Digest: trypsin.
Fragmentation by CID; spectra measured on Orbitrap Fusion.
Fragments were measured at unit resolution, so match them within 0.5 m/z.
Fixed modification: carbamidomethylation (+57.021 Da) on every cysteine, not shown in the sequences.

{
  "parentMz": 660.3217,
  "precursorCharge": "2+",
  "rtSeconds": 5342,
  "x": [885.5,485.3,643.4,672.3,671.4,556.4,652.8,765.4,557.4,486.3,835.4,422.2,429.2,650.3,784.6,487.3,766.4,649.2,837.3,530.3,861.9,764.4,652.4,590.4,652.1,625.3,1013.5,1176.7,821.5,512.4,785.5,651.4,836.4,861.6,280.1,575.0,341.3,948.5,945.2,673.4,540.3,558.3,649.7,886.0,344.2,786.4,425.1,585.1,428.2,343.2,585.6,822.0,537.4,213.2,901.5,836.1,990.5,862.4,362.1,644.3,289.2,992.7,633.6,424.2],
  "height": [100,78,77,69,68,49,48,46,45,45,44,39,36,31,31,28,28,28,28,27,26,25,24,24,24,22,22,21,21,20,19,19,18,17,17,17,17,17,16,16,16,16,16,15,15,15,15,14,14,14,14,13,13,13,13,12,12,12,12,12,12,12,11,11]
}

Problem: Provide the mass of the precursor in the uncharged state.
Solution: 1318.629 Da; that is (m/z − 1.00728) times 2.

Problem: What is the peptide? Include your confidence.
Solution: CFDLLDAPVNR [0.99]

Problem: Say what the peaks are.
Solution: y4 (485.3), y6 (671.4), y5 (556.4), b7 (835.4), y7 (784.6), b5 (649.2), b6 (764.4), b9-H2O (1013.5), y7 M+1 (785.5), a2 (280.1), y2 (289.2)

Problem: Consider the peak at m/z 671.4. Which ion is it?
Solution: mz=671.4; ion=y6; description=the last 6 residues (DAPVNR), charge 1+

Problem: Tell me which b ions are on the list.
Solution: b5, b6 and b7.